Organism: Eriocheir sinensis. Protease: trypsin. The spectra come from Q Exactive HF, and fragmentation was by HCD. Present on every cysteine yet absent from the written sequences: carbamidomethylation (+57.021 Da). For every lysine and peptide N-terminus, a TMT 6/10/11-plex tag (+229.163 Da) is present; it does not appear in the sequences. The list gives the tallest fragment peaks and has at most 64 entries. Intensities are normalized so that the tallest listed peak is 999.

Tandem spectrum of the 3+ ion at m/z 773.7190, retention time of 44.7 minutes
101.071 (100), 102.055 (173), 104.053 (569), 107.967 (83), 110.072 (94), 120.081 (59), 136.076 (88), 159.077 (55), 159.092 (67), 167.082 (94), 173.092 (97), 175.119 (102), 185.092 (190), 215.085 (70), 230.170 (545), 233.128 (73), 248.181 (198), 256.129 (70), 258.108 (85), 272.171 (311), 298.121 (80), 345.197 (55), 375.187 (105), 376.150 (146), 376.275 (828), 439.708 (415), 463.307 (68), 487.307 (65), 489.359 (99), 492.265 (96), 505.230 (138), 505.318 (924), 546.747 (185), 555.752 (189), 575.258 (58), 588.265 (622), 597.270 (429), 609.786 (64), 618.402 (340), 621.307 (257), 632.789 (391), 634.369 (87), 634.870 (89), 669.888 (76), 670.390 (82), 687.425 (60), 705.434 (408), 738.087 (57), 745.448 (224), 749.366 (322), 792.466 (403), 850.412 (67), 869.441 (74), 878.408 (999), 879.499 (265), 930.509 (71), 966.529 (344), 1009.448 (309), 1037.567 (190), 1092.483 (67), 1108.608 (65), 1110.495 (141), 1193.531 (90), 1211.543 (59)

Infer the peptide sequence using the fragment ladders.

Neutral precursor mass: 2318.135 Da, from m/z 773.7190 at charge 3+.

We read the y series from the C-terminus, starting from water plus a proton (19.018):
y1 376.275: +357.257 = K(+229.16)
y2 505.318: +129.043 = E
y3 618.402: +113.084 = L/I
y4 705.434: +87.032 = S
y5 792.466: +87.032 = S
y6 879.499: +87.033 = S
y7 966.529: +87.030 = S
y8 1037.567: +71.038 = A
y9 1108.608: +71.041 = A
From the last y ion to the whole peptide (MH+): 1210.53 = an unread stretch

From a start of one proton (1.007), the b ions read from the N-terminal end:
b1 345.197: +344.190 = D with the terminal +229.16
b2 492.265: +147.068 = F
b3 621.307: +129.042 = E
b4 749.366: +128.059 = Q
b5 878.408: +129.042 = E
b6 1009.448: +131.040 = M
b7 1110.495: +101.047 = T
b8 1211.543: +101.048 = T

Record: peptide DFEQEMTTAASSSSLEK, matched; mass 2318.135 Da, calculated. These steps cannot tell L from I.

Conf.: very strong, 99%
Assignments:
101.07: Q immonium
102.06: E immonium
104.05: M immonium
120.08: F immonium
159.08: internal AS
173.09: internal TA
230.17: cleaved tag
258.11: internal EQ
345.20: b1
375.19: internal SSSL
376.28: y1
487.31: y2-H2O
492.27: b2
505.32: y2
618.40: y3
621.31: b3
687.43: y4-H2O
705.43: y4
749.37: b4
792.47: y5
850.41: a5
878.41: b5
879.50: y6
966.53: y7
1009.45: b6
1037.57: y8
1092.48: b7-H2O
1108.61: y9
1110.50: b7
1193.53: b8-H2O
1211.54: b8